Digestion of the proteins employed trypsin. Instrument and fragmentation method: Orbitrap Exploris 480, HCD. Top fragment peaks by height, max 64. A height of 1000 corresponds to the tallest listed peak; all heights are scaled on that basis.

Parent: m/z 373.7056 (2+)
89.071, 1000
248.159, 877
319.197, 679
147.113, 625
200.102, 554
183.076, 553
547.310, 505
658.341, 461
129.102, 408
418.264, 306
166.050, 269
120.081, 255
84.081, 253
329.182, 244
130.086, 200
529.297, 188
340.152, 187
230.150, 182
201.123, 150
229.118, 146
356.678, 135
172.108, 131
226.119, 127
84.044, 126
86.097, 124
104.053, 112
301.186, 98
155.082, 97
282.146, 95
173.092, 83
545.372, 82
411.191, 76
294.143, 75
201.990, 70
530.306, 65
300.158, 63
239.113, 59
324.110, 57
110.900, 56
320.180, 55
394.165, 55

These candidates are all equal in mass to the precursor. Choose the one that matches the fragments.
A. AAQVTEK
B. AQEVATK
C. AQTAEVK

Final answer: B, AQEVATK. A count of matched b and y ions gives 1 for A, 6 for B and 3 for C.

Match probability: 99%
Annotated peaks: Imm-E-18 84.04, Imm-K-17 84.08, y1-18 129.10, y1-17 130.09, y1 147.11, int. AT-18 155.08, a2 172.11, int. AT 173.09, b2-17 183.08, b2 200.10, y4-17^2 201.12, int. EV 229.12, y2-18 230.15, y2 248.16, y3-18 301.19, y3 319.20, y6-18^2 329.18, b4-17 411.19, y4 418.26, y5-18 529.30, y5 547.31, y6-17 658.34